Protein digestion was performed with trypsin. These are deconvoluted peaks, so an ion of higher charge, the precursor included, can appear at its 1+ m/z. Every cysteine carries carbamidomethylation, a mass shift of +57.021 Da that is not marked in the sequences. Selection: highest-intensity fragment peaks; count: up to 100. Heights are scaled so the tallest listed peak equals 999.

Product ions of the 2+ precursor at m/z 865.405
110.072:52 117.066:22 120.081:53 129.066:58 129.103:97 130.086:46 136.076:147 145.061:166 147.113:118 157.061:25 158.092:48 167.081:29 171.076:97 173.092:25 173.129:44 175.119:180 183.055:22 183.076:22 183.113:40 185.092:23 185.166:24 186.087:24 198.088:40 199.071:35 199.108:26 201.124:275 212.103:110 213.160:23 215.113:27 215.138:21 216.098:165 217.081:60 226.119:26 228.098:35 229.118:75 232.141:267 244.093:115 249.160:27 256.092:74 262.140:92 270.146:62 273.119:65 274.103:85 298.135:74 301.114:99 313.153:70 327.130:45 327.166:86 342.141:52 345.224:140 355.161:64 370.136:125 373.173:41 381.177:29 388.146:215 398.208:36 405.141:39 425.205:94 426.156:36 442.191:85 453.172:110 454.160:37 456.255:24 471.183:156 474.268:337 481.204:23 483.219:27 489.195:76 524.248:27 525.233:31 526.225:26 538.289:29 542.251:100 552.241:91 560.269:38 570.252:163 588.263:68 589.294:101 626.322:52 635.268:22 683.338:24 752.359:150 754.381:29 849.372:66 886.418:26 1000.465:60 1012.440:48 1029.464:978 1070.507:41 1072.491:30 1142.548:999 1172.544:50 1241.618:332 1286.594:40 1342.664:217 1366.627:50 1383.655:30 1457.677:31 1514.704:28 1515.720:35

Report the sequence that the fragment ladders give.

Since the precursor at m/z 865.405 has charge 2+, its neutral mass is 1728.795 Da.

y ladder, starting at 19.018 for water plus a proton, read from the C-terminus:
y1 175.119: +156.101 = R
y2 232.141: +57.022 = G
y3 345.224: +113.083 = L/I
y4 474.268: +129.044 = E
y5 589.294: +115.026 = D
y6 752.359: +163.065 = Y
y8 1029.464: +277.105 = a gap consistent with N + Y
y9 1142.548: +113.084 = L/I
y10 1241.618: +99.070 = V
y11 1342.664: +101.046 = T
y13 1514.704: +172.040 = a gap consistent with D + G
From the final y ion to the full peptide (MH+): 215.10 = a gap consistent with N + T, or Q + S

The b ladder begins at 1.007 (a proton) and is read from the N-terminus:
b2 145.061: +144.054 = a gap consistent with G + S
b3 216.098: +71.037 = A
b4 273.119: +57.021 = G
b5 388.146: +115.027 = D
b6 489.195: +101.049 = T
b7 588.263: +99.068 = V

These steps get as far as <gap 144.054>AGDTVL<gap 277.105>YDELGR, leaving the gaps open. Each L may be isoleucine.

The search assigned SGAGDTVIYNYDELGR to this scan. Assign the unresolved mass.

The gap of 144.054 is SG, calculated 144.053.
The gap of 277.105 is YN, calculated 277.106.
Calculated mass 1728.795 Da; observed 1728.795 Da.

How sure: high, 99%
Annotation: 117.07 -> a2; 129.07 -> GA internal; 136.08 -> Y immonium; 145.06 -> b2; 158.09 -> y1-NH3; 173.13 -> TV-CO internal; 175.12 -> y1; 183.11 -> TV-H2O internal; 185.17 -> VI-CO internal; 186.09 -> GAG internal; 198.09 -> b3-H2O; 199.07 -> DT-H2O internal; 201.12 -> TV internal; 213.16 -> VI internal; 215.11 -> y2-NH3; 216.10 -> b3; 217.08 -> DT internal; 232.14 -> y2; 244.09 -> AGD internal; 256.09 -> GDT-H2O internal; 273.12 -> b4; 274.10 -> GDT internal; 301.11 -> GAGD internal; 345.22 -> y3; 370.14 -> b5-H2O; 373.17 -> GDTV internal; 388.15 -> b5; 456.26 -> y4-H2O; 471.18 -> b6-H2O; 474.27 -> y4; 489.20 -> b6; 560.27 -> a7; 570.25 -> b7-H2O; 588.26 -> b7; 589.29 -> y5; 683.34 -> b8-H2O; 752.36 -> y6; 849.37 -> y7-NH3; 1012.44 -> y8-NH3; 1029.46 -> y8; 1142.55 -> y9; 1241.62 -> y10; 1342.66 -> y11; 1514.70 -> y13; 1515.72 -> y13 isotope